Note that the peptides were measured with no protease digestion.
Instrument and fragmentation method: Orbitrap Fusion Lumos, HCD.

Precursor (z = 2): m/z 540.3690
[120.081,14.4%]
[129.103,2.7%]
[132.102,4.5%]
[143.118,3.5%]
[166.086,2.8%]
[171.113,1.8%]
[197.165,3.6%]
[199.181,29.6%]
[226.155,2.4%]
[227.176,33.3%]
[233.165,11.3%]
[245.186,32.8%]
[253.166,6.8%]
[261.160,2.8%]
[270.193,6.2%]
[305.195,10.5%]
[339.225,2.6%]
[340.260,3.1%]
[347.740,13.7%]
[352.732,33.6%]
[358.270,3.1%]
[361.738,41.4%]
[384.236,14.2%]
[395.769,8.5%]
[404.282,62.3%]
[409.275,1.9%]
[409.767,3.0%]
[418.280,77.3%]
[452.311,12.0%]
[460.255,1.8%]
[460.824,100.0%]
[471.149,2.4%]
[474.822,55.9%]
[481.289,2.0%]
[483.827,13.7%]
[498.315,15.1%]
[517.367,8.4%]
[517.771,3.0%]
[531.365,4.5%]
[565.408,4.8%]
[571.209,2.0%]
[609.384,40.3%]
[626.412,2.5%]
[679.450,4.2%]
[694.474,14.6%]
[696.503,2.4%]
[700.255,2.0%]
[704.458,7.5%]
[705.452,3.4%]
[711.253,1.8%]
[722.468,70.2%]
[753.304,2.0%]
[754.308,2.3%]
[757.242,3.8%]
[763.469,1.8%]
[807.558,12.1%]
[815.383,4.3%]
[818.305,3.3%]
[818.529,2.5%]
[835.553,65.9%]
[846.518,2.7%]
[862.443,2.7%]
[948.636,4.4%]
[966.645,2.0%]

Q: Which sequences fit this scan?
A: IRNPKILLL (very strong)

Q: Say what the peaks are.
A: b7^2 (418.280), b6 (722.468), b7 (835.553), b8^2 (474.822), b6^2 (361.738), b5 (609.384), b6-H2O^2 (352.732), y2-H2O (227.176), y2 (245.186), a6 (694.474), b3 (384.236), y8^2 (483.827), a7 (807.558), b5^2 (305.195), b6-H2O (704.458), b2-NH3 (253.166), b2 (270.193), internal PKILL (565.408), y1 (132.102), prec-H2O^2 (531.365), b8 (948.636), y3-H2O (340.260), y3 (358.270), b7-NH3^2 (409.767), b7-NH3 (818.529), internal PK (226.155), y6 (696.503), b4 (481.289), y8 (966.645), b7-H2O^2 (409.275)

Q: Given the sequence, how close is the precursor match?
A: By calculation the m/z is 540.3686, which means an error of +0.7 ppm.

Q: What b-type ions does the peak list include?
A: b2, b3, b4, b5, b6, b7 and b8.

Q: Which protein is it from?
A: Bile salt export pump (ABCB11, O95342), residues 574 to 582.

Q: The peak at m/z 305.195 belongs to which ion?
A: At m/z 305.195: b5^2, corresponding to the first 5 residues (IRNPK), charge 2+.